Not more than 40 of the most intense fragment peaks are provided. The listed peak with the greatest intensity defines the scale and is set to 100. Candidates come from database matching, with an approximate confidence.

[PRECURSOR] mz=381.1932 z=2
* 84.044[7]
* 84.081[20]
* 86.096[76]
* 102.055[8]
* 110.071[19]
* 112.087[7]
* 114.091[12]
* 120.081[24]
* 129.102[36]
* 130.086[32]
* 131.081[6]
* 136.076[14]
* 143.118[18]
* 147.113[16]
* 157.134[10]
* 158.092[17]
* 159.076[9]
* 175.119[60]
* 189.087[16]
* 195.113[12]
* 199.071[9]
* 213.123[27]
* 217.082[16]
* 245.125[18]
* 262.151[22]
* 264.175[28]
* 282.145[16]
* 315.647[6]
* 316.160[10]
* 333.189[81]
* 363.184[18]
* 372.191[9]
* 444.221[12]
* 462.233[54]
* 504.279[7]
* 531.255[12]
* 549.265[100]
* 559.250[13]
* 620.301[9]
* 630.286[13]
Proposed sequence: SAAAAGADK
Probability correct: 90%
Other possibilities: VEAEASR (10%)
Calculated monoisotopic mass: 760.3715 Da
Matched intensity: 26%
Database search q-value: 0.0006
Source protein: Breast cancer type 1 susceptibility protein homolog (Brca1, P48754)
Position in protein: 1561-1569
Species: Mus musculus
Stretches of unproven order: S1-A2, A7-D8
Peak assignments, assuming the first: imm. K-NH3 (84.081); y1-H2O (129.102); y1-NH3 (130.086); a2 (131.081); y1 (147.113); b2 (159.076); y3-NH3 (316.160); y3 (333.189); b5 (372.191); y5-NH3 (444.221)

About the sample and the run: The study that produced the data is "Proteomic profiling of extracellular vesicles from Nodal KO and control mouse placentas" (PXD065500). The sample comes from Mus musculus. The sample: material: placental extracellular vesicles; time: embryonic day 10.5; extract: size exclusion chromatography EVs, gel band. Digestion protease: trypsin. Run on Orbitrap Fusion.